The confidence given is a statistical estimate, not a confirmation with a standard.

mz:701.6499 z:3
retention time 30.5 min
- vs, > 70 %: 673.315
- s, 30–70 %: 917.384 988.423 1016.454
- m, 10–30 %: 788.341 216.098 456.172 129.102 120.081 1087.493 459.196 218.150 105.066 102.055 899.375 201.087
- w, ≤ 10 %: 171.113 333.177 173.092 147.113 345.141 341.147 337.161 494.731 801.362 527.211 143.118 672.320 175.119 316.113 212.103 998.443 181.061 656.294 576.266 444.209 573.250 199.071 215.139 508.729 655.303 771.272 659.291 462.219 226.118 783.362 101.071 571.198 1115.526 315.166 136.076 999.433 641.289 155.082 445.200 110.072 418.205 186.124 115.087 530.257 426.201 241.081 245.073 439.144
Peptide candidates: {"SQEGKEEEVVAEDPNEDAK": "99%"}
Chemical formula: C85H135N23O39
Matched intensity: 81%
Bonds covered: 13 of 18
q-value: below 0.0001
Protein match: Nucleolar GTP-binding protein 2 (Ns2, Q7JXU4)
Position in protein: 475-493
Organism: Drosophila melanogaster
Residues the ladder does not order: S1-Q2, G4-K5, A11-D13
Peak labels: y1 = 147.113, y2 = 218.150, y3 = 333.177, y4 = 462.219, y5 = 576.266, y6 = 673.315, y6 2+ = 337.161, y9 = 988.423, y10 = 1087.493, b2 = 216.098, b3 = 345.141, b5 = 530.257, b7 = 788.341, b8 = 917.384, b8 2+ = 459.196, b9 = 1016.454, b9 2+ = 508.729, b10 = 1115.526, y1-H2O = 129.102, y3-H2O = 315.166, y4-H2O = 444.209, y6-H2O = 655.303, y6-NH3 = 656.294, b2-NH3 = 199.071, b6-H2O = 641.289, b8-H2O = 899.375, b9-H2O = 998.443, b9-NH3 = 999.433, VA-CO internal = 143.118, VA internal = 171.113, AE-CO internal = 173.092, GK internal = 186.124, AE internal = 201.087, PN internal = 212.103, AED internal = 316.113, PNE internal = 341.147, EDPN internal = 456.172, PNEDA internal = 527.211, imm Q = 101.071, imm E = 102.055

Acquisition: The sample under study is from Drosophila melanogaster. Peptides were produced with trypsin as the protease. These are HCD spectra acquired on Q Exactive.